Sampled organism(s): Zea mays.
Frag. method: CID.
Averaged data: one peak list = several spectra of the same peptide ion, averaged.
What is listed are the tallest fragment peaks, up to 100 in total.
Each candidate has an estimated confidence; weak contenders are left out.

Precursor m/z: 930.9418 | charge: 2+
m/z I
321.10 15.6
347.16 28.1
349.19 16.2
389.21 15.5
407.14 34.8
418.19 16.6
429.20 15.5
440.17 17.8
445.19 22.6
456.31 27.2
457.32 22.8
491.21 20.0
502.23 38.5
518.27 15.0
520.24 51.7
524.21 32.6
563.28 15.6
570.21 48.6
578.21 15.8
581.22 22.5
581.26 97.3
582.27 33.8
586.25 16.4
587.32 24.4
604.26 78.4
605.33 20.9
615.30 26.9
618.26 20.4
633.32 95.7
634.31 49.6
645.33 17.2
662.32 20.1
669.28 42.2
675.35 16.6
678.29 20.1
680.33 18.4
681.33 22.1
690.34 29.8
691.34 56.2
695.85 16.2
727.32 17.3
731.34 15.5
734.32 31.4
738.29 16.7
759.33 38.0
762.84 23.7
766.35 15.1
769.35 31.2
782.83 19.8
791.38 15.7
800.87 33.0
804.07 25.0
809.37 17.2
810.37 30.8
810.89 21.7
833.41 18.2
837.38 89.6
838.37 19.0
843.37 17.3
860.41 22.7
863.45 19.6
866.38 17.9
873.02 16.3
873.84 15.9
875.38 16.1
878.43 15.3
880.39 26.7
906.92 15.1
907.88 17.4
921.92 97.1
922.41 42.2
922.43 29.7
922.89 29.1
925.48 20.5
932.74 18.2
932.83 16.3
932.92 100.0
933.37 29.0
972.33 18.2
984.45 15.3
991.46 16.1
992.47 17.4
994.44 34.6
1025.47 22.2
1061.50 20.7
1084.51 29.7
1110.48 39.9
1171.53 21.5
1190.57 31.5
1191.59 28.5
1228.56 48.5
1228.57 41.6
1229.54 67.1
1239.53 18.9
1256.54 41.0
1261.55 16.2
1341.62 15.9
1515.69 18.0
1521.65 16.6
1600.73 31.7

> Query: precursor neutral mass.
Using (m/z − 1.00728) × 2, the mass is 1859.869 Da.

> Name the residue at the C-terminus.
Arginine, i.e. R.

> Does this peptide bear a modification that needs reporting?
Modifications to report: none.

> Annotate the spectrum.
- 921.92: prec-H2O^2
- 633.32: b(6)
- 1229.54: y(11)+i
- 520.24: b(5)
- 1228.56: y(11)
- 922.41: prec-H2O^2+i
- 502.23: b(5)-H2O
- 800.87: y(15)^2
- 1600.73: y(15)
- 690.34: b(7)
- 922.43: prec-NH3^2
- 1084.51: y(9)
- 922.89: prec-H2O^2+2i
- 615.30: b(6)-H2O
- 860.41: b(9)-H2O
- 1025.47: b(10)
- 1171.53: y(10)
- 605.33: a(6)
- 618.26: y(5)
- 662.32: y(12)-H2O^2
- 586.25: y(10)^2
- 1341.62: y(12)
- 878.43: b(9)

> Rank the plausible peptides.
LFSGDIGSTFAFQEEGR (confidence 99%)

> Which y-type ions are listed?
y5, y9, y10, y11, y12 and y15.